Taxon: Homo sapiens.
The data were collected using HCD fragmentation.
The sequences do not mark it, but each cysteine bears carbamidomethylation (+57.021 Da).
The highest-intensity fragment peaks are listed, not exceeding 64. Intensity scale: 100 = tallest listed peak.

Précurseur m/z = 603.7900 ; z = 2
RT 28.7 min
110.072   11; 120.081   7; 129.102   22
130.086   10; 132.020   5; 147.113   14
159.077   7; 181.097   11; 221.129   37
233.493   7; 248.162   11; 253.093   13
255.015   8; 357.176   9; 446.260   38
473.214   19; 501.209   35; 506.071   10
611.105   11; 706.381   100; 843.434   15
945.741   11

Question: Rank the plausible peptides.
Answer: TFDHPYPTTK
Assignment confidence: probable

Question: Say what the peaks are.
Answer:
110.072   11 imm. H; 120.081   7 imm. F; 129.102   22 y(1)-H2O
130.086   10 y(1)-NH3; 132.020   5 unknown; 147.113   14 y(1)
159.077   7 unknown; 181.097   11 unknown; 221.129   37 a(2)
233.493   7 unknown; 248.162   11 y(2); 253.093   13 DH internal
255.015   8 unknown; 357.176   9 unknown; 446.260   38 y(4)
473.214   19 a(4); 501.209   35 b(4); 506.071   10 unknown
611.105   11 unknown; 706.381   100 y(6); 843.434   15 y(7)
945.741   11 unknown

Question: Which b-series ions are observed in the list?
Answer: b4.

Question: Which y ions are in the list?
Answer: y1, y2, y4, y6 and y7.

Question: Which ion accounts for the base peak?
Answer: The peak at m/z 706.381 is y(6): the last 6 residues (PYPTTK), charge 1+.